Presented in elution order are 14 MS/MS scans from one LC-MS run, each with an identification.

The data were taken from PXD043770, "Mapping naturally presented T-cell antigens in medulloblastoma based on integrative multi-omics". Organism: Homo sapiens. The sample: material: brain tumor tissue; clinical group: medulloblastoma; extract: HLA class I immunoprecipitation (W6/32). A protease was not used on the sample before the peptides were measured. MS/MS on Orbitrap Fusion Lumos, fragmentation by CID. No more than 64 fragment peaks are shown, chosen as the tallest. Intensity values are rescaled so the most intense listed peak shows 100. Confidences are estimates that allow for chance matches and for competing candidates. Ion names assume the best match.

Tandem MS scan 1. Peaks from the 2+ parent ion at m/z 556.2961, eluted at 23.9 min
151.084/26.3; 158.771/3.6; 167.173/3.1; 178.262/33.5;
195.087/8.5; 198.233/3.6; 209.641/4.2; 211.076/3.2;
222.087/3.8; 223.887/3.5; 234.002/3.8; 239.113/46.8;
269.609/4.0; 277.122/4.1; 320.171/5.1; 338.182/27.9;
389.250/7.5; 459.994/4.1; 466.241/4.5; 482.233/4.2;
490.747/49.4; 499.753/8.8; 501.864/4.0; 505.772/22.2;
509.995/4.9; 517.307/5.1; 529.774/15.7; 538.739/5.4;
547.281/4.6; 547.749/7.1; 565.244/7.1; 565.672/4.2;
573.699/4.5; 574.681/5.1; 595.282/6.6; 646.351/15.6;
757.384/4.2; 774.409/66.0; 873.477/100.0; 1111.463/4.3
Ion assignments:
- 239.113: b2
- 320.171: b3-H2O
- 338.182: b3
- 389.250: y3
- 466.241: b4
- 482.233: b8-NH3^2
- 490.747: b8^2
- 505.772: y8^2
- 517.307: y4
- 595.282: b5
- 646.351: y5
- 757.384: y6-NH3
- 774.409: y6
- 873.477: y7
Call: THVQEQTRI (99%)

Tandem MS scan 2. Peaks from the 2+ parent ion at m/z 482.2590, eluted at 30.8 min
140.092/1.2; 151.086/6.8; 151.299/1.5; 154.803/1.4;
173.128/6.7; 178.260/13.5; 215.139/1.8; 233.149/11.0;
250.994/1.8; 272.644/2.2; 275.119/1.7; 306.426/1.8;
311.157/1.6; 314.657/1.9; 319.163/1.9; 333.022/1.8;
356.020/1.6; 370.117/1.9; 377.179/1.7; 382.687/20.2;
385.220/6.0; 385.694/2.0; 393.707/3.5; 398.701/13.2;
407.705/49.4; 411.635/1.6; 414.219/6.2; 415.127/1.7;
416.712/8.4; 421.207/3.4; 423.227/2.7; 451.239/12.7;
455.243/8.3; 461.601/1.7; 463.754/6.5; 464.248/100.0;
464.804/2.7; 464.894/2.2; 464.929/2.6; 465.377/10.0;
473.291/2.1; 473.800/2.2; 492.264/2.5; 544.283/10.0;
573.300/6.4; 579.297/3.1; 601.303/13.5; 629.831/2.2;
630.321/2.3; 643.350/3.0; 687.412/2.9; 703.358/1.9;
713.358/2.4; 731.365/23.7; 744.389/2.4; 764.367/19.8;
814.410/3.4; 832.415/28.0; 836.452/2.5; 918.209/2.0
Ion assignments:
- 215.139: y2-H2O
- 233.149: y2
- 385.220: b3
- 407.705: b8-H2O^2
- 416.712: b8^2
- 492.264: y5
- 573.300: b5
- 579.297: y6
- 630.321: b6
- 713.358: b7-H2O
- 731.365: b7
- 814.410: b8-H2O
- 832.415: b8
Call: REVSTGTTI (99%)
Looks chimeric with: SLYGPGTNR (2+), giving b4 421.207, y5 544.283, y6 601.303, y7 764.367

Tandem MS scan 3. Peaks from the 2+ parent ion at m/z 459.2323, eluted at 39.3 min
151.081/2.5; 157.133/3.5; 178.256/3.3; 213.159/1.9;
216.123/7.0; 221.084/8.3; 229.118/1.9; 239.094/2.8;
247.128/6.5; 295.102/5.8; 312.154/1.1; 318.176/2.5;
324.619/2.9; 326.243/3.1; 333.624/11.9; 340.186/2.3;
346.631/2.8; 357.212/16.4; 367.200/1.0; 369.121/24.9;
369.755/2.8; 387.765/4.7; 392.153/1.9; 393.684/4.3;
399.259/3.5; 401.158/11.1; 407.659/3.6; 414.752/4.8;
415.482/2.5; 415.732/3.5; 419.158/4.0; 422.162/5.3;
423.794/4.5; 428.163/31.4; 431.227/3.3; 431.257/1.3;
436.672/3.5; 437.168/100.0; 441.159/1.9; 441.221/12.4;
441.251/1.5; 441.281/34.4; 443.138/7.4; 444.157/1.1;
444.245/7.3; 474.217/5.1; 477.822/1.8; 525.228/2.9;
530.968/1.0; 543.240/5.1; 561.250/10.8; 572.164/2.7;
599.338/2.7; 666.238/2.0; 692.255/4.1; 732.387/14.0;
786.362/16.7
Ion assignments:
- 229.118: b2
- 340.186: y3-NH3
- 357.212: y3
- 444.245: y4
- 474.217: b5
- 543.240: b6-H2O
- 561.250: b6
- 786.362: b8
Call: VEGSTSPQI (90%)

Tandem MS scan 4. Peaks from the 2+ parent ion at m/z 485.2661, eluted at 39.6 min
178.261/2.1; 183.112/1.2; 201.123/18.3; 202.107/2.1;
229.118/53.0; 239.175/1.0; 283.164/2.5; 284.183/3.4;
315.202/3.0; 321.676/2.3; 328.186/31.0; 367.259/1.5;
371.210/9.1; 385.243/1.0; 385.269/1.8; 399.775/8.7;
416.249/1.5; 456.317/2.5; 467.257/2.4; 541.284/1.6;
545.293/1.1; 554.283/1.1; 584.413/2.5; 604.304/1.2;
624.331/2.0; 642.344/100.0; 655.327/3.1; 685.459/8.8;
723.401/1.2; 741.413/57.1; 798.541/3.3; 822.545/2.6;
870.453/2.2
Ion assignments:
- 201.123: a2
- 229.118: b2
- 315.202: y3
- 321.676: y6^2
- 328.186: b3
- 371.210: y7^2
- 416.249: y4
- 545.293: y5
- 554.283: b5
- 624.331: y6-H2O
- 642.344: y6
- 655.327: b6
- 723.401: y7-H2O
- 741.413: y7
- 870.453: y8
Call: VEVPETPKA (99%)

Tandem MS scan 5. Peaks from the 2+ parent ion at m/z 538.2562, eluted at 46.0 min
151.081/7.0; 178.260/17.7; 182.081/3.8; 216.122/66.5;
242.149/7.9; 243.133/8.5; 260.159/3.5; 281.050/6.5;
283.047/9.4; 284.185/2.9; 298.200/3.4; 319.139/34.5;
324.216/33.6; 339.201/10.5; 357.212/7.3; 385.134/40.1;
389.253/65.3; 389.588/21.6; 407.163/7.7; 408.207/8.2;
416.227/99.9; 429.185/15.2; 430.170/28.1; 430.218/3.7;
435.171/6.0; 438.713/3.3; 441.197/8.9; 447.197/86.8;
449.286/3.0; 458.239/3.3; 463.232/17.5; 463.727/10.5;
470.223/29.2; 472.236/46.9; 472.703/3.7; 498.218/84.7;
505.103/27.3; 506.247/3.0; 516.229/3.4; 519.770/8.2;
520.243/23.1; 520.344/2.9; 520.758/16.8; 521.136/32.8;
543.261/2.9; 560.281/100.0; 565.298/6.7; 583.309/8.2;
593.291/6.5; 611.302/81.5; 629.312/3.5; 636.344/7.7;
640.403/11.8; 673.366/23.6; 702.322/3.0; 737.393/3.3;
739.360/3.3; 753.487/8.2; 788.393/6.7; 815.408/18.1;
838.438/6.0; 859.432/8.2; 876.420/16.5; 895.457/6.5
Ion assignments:
- 182.081: y1
- 242.149: int. IQ
- 319.139: y2
- 385.134: b4-H2O
- 429.185: y3-H2O
- 430.170: y3-NH3
- 430.218: y7^2
- 438.713: b8-H2O^2
- 447.197: y3
- 498.218: b5-H2O
- 516.229: b5
- 543.261: y4-NH3
- 560.281: y4
- 611.302: b6-H2O
- 629.312: b6
- 673.366: y5
- 739.360: b7-H2O
- 788.393: y6
- 859.432: y7
- 876.420: b8-H2O
Call: ESADLIQHY (99%)
Looks chimeric with: HTNGLITTGY (2+), giving y4 441.197, b6 636.344, b7 737.393, b8 838.438, b9 895.457

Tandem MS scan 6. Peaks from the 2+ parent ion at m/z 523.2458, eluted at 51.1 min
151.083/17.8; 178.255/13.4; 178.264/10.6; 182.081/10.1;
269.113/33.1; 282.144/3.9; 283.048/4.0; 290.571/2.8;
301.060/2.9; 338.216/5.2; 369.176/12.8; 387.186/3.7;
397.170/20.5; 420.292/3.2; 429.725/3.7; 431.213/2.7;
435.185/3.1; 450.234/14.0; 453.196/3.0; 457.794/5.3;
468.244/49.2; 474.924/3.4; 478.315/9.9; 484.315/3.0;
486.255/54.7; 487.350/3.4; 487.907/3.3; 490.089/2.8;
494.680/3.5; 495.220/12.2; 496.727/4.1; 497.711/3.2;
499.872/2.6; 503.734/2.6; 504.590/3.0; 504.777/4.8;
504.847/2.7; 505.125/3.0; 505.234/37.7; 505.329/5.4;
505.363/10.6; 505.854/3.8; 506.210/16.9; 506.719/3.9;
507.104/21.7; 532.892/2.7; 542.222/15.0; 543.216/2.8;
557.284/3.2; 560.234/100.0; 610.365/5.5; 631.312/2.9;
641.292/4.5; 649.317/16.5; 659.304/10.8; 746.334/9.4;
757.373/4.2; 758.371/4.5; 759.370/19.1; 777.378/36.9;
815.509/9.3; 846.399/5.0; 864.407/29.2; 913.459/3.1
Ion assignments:
- 182.081: y1
- 269.113: y2
- 282.144: b3-H2O
- 369.176: b4-H2O
- 387.186: b4
- 397.170: y3
- 468.244: b5-H2O
- 486.255: b5
- 542.222: y4-H2O
- 560.234: y4
- 631.312: b6-H2O
- 641.292: y5-H2O
- 649.317: b6
- 659.304: y5
- 746.334: y6
- 759.370: b7-H2O
- 777.378: b7
- 846.399: b8-H2O
- 864.407: b8
Call: EVASVYQSY (99%)

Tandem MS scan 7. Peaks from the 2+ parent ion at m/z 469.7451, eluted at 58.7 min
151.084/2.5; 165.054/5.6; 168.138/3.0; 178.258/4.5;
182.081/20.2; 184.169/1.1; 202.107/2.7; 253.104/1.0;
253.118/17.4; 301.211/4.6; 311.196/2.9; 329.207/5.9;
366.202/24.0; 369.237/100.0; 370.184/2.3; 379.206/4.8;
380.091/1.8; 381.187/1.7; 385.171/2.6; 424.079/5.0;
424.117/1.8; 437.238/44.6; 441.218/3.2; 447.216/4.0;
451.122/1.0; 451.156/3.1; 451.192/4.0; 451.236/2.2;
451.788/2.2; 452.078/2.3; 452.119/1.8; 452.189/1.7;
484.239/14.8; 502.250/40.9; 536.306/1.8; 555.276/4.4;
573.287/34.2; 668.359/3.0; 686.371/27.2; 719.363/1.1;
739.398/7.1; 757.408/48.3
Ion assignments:
- 182.081: y1
- 253.118: y2
- 366.202: y3
- 385.171: b4-H2O
- 437.238: y4
- 484.239: b5-H2O
- 502.250: b5
- 536.306: y5
- 555.276: b6-H2O
- 573.287: b6
- 668.359: b7-H2O
- 686.371: b7
- 739.398: b8-H2O
- 757.408: b8
Call: ETTAVALAY (99%)

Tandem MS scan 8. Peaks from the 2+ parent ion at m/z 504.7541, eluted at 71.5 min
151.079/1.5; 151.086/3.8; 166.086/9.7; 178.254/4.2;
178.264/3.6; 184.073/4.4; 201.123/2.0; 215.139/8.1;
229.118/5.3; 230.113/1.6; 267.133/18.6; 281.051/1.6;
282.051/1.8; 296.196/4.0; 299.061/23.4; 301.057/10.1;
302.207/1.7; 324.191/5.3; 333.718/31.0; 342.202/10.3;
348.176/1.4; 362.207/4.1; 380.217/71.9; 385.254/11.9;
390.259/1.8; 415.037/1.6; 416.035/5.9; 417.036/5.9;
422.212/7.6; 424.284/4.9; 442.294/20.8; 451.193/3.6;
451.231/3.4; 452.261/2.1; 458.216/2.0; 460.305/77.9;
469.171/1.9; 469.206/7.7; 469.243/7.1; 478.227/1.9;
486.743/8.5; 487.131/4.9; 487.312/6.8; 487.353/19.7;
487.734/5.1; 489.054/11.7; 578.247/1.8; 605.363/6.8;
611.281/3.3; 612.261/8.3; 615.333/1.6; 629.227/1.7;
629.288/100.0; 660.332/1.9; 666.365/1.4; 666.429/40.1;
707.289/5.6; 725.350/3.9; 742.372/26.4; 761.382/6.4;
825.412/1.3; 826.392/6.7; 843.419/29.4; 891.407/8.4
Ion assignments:
- 166.086: y1
- 215.139: int. LT
- 230.113: b2
- 267.133: y2
- 362.207: y3-H2O
- 380.217: y3
- 611.281: b6-H2O
- 612.261: b6-NH3
- 629.288: b6
- 725.350: b7-NH3
- 742.372: b7
- 761.382: y7-H2O
- 825.412: b8-H2O
- 826.392: b8-NH3
- 843.419: b8
Call: TQDNGILTF (99%)

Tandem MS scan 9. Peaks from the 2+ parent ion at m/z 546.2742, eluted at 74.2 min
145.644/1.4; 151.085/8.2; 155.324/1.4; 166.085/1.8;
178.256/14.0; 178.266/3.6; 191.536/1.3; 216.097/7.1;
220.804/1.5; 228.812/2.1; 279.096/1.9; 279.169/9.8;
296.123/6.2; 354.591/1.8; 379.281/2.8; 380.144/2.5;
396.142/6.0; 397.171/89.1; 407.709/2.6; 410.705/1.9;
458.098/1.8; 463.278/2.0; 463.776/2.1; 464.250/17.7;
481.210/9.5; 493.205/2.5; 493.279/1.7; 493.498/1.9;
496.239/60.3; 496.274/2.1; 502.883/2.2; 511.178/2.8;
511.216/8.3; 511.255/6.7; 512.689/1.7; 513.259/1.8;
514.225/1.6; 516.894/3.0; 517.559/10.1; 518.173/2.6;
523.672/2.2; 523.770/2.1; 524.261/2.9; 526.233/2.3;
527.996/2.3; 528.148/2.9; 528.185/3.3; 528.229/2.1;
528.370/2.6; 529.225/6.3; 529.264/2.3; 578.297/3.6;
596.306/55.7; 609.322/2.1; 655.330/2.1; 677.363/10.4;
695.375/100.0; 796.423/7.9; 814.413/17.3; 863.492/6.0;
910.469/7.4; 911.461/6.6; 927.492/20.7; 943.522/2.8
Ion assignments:
- 216.097: int. TN
- 279.096: y2-NH3
- 296.123: y2
- 380.144: y3-NH3
- 397.171: y3
- 496.239: y4
- 578.297: b5-H2O
- 596.306: b5
- 609.322: y5
- 677.363: b6-H2O
- 695.375: b6
- 796.423: b7
- 910.469: b8
Call: YATFIVTNY (99%)

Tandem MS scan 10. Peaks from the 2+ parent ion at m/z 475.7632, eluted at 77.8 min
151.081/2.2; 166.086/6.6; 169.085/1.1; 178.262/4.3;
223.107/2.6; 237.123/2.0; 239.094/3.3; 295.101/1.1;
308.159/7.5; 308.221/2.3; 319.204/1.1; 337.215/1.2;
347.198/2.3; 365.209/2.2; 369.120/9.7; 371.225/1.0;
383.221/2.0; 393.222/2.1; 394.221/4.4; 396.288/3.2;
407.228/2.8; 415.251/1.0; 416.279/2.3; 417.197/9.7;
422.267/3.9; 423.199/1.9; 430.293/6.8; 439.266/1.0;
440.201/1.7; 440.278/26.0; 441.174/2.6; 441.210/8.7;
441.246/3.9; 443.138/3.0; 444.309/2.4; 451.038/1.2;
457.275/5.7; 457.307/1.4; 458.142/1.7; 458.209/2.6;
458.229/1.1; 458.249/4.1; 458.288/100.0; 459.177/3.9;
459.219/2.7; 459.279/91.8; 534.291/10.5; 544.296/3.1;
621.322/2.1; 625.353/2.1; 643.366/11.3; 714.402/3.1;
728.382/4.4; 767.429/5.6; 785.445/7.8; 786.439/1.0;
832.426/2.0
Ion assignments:
- 166.086: y1
- 237.123: y2
- 308.159: y3
- 407.228: y4
- 544.296: b5
- 625.353: b6-H2O
- 643.366: b6
- 714.402: b7
- 767.429: b8-H2O
- 785.445: b8
Call: ETVLTVAAF (90%)
Looks chimeric with: DTISPTLGF (2+), giving y2 223.107, b4 417.197, y5 534.291, y6 621.322, b7 728.382

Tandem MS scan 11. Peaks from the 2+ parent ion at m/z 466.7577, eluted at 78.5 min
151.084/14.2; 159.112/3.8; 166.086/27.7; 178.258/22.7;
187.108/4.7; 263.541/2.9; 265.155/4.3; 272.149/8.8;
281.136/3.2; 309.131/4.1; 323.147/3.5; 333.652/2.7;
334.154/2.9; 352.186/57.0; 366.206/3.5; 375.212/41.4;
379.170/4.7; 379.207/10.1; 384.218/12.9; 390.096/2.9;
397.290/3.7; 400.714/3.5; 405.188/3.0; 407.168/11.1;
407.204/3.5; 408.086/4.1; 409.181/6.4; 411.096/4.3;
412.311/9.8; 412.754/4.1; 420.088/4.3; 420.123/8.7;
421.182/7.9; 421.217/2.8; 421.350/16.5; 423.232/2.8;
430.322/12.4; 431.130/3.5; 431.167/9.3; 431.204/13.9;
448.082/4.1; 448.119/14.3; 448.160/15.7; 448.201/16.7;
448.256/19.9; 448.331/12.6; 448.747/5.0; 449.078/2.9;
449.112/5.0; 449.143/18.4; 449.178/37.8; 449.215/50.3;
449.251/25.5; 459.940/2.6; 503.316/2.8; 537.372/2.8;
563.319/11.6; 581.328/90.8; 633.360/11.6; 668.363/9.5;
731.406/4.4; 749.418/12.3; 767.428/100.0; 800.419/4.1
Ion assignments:
- 166.086: y1
- 265.155: y2
- 352.186: y3
- 563.319: b6-H2O
- 581.328: b6
- 633.360: y6
- 668.363: b7
- 749.418: b8-H2O
- 767.428: b8
Call: EVAPALSVF (95%)

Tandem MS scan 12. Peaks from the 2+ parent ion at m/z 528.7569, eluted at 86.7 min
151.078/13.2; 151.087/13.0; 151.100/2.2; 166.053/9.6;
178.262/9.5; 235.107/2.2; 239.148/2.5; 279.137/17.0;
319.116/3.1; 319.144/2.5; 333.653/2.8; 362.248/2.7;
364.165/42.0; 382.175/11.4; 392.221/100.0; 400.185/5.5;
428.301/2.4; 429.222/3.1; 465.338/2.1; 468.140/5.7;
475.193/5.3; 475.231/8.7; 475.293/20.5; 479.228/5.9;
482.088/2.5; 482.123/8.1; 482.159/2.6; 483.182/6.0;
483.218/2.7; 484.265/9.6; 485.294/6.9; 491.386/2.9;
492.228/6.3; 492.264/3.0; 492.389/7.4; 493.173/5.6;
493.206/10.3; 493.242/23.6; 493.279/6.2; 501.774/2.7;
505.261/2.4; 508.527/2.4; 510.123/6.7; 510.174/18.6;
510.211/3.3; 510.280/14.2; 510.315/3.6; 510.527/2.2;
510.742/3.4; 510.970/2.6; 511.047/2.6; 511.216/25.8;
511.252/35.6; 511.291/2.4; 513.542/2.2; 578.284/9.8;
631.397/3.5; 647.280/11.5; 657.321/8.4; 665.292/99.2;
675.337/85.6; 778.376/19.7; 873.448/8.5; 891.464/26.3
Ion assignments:
- 166.053: y1
- 235.107: b2
- 279.137: y2
- 364.165: b3-H2O
- 382.175: b3
- 392.221: y3
- 479.228: b4
- 578.284: y5
- 647.280: b6-H2O
- 657.321: y6-H2O
- 665.292: b6
- 675.337: y6
- 778.376: b7
- 873.448: b8-H2O
- 891.464: b8
Call: FSFPGELLM(ox) (99%)

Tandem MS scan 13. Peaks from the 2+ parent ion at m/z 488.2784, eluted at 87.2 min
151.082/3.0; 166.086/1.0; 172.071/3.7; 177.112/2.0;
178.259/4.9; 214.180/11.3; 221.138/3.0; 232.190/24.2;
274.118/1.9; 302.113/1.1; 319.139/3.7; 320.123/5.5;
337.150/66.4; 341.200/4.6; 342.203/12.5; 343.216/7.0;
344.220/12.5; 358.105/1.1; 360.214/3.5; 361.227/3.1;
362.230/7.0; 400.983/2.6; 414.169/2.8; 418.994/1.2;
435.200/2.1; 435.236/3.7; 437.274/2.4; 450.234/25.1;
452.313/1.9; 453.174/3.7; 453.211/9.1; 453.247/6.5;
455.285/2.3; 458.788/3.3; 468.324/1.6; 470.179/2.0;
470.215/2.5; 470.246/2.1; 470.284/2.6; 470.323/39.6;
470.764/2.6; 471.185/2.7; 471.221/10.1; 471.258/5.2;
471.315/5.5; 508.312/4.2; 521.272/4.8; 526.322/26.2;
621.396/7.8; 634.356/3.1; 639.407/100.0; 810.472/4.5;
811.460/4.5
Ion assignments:
- 166.086: y1
- 172.071: int. GN
- 319.139: y3-H2O
- 320.123: y3-NH3
- 337.150: y3
- 342.203: b3
- 437.274: b4-H2O
- 450.234: y4
- 455.285: b4
- 508.312: b5-H2O
- 521.272: y5
- 526.322: b5
- 621.396: b6-H2O
- 634.356: y6
- 639.407: b6
- 810.472: b8
Call: EVILAIGNF (99%)

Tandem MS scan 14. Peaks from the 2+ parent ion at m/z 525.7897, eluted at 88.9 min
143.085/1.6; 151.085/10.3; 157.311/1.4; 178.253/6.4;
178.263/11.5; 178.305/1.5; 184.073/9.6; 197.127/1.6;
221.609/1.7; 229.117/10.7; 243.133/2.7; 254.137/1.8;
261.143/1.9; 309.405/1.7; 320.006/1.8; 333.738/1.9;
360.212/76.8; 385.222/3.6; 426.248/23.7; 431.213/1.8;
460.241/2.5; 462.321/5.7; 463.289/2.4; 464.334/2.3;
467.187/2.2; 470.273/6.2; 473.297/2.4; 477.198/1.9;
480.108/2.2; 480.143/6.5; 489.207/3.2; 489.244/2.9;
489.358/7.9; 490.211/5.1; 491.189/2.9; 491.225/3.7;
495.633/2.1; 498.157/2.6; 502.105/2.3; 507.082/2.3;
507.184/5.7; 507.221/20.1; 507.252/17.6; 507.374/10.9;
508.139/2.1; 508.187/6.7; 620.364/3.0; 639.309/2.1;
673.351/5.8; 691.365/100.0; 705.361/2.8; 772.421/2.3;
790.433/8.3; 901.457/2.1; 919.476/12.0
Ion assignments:
- 229.117: int. VE
- 243.133: y2-H2O
- 261.143: y2
- 360.212: y3
- 431.213: b4
- 473.297: y4
- 620.364: y5
- 673.351: b6-H2O
- 691.365: b6
- 772.421: b7-H2O
- 790.433: b7
- 901.457: b8-H2O
- 919.476: b8
Call: TETVFIVEI (99%)